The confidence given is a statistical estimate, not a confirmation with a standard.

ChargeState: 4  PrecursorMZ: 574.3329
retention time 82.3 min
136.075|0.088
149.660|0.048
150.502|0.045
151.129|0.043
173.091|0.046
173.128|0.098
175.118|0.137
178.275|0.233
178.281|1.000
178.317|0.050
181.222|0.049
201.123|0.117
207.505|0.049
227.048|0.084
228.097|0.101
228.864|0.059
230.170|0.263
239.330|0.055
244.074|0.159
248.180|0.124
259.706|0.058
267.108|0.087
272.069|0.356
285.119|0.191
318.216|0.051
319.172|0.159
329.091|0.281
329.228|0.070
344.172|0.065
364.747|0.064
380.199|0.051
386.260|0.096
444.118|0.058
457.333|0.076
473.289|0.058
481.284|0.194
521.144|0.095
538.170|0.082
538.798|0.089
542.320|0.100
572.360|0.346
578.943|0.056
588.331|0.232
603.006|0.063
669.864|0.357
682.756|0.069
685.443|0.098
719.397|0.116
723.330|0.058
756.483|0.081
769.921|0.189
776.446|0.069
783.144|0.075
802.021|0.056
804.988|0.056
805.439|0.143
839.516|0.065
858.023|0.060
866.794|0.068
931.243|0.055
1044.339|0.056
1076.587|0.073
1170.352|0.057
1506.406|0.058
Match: VK(+229.16)DLATVYVDAVK(+229.16)DSGR, probability 99%
PTMs: a TMT 6/10/11-plex tag on K2 and a TMT 6/10/11-plex tag on K13
Elemental formula: C96[13C]8H174N24[15N]2O31
Error: -1.0 ppm
From protein: Apolipoprotein A-I (APOA1, P02648)
Position in protein: 34-50
Explained peaks: 136.075 (imm Y), 175.118 (y1), 230.170 (tag ion), 319.172 (y3), 457.333 (b2), 481.284 (y7^2), 538.798 (y8^2), 572.360 (b3), 588.331 (y9^2), 669.864 (y10^2), 685.443 (b4), 719.397 (y11^2), 756.483 (b5), 769.921 (y12^2), 805.439 (y13^2), 839.516 (b6-H2O), 1076.587 (y8)

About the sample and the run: The study covers Canis lupus familiaris and Angiostrongylus vasorum. Sample details: material: plasma (citrate); health: healthy; tmt channels: Angiostrongylus vasorum ESP-treated and PBS control, 5 dogs each; extract: post-polymer N-terminal peptides (TAILS). enzyme=trypsin. The instrument was Orbitrap Fusion Lumos, and the fragmentation method was HCD.